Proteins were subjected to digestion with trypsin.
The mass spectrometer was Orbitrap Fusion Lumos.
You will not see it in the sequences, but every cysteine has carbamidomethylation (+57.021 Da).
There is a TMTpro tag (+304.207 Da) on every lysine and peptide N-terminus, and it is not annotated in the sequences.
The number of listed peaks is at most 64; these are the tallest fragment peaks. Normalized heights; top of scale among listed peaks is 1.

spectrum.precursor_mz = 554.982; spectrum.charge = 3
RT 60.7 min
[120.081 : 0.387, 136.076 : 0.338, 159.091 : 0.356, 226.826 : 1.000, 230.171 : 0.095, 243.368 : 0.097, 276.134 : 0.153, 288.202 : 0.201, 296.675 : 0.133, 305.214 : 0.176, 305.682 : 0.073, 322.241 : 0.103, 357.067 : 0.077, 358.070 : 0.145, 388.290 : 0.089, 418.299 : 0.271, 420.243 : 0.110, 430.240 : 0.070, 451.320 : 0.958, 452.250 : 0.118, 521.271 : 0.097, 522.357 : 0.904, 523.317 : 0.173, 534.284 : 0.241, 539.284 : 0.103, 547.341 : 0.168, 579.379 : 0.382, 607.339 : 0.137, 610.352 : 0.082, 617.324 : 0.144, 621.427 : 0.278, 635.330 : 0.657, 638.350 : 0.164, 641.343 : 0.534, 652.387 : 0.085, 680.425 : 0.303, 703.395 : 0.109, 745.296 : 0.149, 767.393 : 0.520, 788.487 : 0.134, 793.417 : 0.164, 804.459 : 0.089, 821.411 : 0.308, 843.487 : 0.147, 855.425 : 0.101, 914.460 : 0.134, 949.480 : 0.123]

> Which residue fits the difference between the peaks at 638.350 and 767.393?
A gap of 129.043 fits glutamate (E), residue mass 129.043.

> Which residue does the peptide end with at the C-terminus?
Residue: lysine (K).

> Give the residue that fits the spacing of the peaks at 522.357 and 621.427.
The match is valine (V): gap 99.070, residue mass 99.068.

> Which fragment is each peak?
[(451.32, "y1+ +K"), (522.36, "y2+ +A"), (621.43, "y3+ +V"), (452.25, "b1+ +M[Oxidation]"), (539.28, "b2+ +S"), (638.35, "b3+ +V"), (767.39, "b4+ +E"), (914.46, "b5+ +F"), (521.27, "b2-H2O+"), (703.40, "b4-CH4SO+"), (610.35, "a3+"), (120.08, "immonium F"), (305.21, "intact tag")]

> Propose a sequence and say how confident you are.
M[Oxidation]SVEFQVAK
Certainty: 0.99

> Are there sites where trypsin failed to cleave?
None present.

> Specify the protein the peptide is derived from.
Cytochrome c domain-containing protein (Bd2529, Q6MK81), residues 217 to 225.

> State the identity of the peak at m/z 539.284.
The ion observed at m/z 539.284 is b2+. It represents the first 2 residues (MS), charge 1+.